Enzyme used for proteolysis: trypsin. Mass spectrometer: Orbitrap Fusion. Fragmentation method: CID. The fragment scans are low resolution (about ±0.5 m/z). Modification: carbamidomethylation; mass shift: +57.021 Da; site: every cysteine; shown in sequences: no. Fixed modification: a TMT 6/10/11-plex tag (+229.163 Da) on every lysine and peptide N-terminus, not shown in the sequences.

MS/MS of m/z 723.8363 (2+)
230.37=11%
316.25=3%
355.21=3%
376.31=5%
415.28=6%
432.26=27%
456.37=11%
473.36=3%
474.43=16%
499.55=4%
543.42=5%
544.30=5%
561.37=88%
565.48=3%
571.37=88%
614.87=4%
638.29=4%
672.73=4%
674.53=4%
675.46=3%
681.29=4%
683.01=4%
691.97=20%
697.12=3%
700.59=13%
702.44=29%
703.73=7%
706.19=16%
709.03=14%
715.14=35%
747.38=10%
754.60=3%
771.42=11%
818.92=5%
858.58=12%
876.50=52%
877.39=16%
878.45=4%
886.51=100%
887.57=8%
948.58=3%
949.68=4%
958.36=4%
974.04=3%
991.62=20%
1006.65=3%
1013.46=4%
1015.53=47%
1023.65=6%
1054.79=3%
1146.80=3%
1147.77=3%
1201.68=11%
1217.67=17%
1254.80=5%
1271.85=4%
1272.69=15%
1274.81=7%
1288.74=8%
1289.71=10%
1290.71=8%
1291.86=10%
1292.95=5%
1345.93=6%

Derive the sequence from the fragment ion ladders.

The precursor sits at m/z 723.8363 with charge 2+, so the neutral mass is 1445.658 Da.

Reading the y ions from the C-terminus, with water plus a proton (19.018) as the start:
y(n) 432.26: +413.24 = an open gap
y(n) 561.37: +129.11 = E
y(n) 747.38: +186.01 = a gap that could be W, or A + D, or E + G, or S + V
y(n) 876.50: +129.12 = E
y(n) 991.62: +115.12 = D
Gap from the last y ion to MH+: 455.05 = a gap that could be E + P, or L/I + L/I, after taking off the terminal +229.16

With a proton (1.007) as the starting point, the b ladder from the N-terminus reads:
b2 456.37: +455.36 = a gap that could be E + P, or L/I + L/I, after taking off the terminal +229.16
b3 571.37: +115.00 = D
b4 700.59: +129.22 = E
b5 771.42: +70.83 = A
b6 886.51: +115.09 = D
b7 1015.53: +129.02 = E
b8 1201.68: +186.15 = W
b9 1272.69: +71.01 = A
What is left from the last b ion to MH+ less water: 155.96 = R

From these steps alone: [455.36]DEADEWAR.

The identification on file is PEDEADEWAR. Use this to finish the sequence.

455.36 = (+229.16)-PE (calculated 455.258)
Total: 1445.663 Da calculated, 1445.658 Da from the precursor.

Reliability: 99%
Peak annotations:
mz,ion
415.28,y3-NH3
432.26,y3
456.37,b2
544.30,y4-NH3
561.37,y4
571.37,b3
700.59,b4
715.14,prec-H2O^2+
747.38,y6
771.42,b5
858.58,a6 or y7-H2O
876.50,y7
877.39,y7 13C
886.51,b6
887.57,b6 13C
991.62,y8
1015.53,b7
1201.68,b8
1272.69,b9